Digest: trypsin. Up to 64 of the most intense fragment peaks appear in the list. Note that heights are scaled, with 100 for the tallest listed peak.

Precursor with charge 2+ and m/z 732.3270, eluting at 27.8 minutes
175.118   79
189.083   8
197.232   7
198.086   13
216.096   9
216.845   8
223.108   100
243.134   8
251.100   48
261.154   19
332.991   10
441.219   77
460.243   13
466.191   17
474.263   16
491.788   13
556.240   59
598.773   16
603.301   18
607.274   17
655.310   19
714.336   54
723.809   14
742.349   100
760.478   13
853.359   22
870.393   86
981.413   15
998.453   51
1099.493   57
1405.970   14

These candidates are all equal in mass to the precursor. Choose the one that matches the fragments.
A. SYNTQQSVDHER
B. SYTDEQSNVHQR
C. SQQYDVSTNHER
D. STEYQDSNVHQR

A

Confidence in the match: confident
Marked peaks: 175.12 is y1 | 198.09 is int NT-18 | 216.10 is int NT | 223.11 is a2 | 251.10 is b2 | 441.22 is y3 | 466.19 is b4 | 556.24 is y4 | 598.77 is y10-17^2+ | 607.27 is y10^2+ | 655.31 is y5 | 723.81 is parent-17^2+ | 742.35 is y6 | 853.36 is y7-17 | 870.39 is y7 | 981.41 is y8-17 | 998.45 is y8 | 1099.49 is y9